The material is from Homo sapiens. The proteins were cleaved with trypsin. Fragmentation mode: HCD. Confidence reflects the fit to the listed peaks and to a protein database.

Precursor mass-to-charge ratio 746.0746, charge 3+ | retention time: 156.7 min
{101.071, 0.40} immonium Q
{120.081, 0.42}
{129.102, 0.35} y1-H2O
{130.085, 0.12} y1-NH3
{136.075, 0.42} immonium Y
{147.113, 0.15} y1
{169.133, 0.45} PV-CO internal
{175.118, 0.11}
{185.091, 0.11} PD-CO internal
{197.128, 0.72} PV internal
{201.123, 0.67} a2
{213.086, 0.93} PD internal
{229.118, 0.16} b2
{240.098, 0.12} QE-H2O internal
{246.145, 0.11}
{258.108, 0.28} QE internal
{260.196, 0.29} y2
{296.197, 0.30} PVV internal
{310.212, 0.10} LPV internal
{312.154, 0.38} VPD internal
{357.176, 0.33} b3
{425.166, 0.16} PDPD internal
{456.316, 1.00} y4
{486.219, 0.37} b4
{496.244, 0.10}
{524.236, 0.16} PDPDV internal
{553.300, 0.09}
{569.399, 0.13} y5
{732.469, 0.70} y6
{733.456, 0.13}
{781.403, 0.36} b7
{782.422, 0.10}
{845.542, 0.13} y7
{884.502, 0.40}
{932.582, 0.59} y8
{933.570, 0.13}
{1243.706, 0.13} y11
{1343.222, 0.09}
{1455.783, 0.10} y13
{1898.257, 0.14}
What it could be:
#1 DLQEPVVPDPDVSIYLPVLK, probability 99%
Elemental formula: C104H166N22O32 | Calculated monoisotopic mass: 2235.2039 Da | Intensity explained: 85% | From protein: Checkpoint protein HUS1 (HUS1, O60921) | Position in protein: 145-164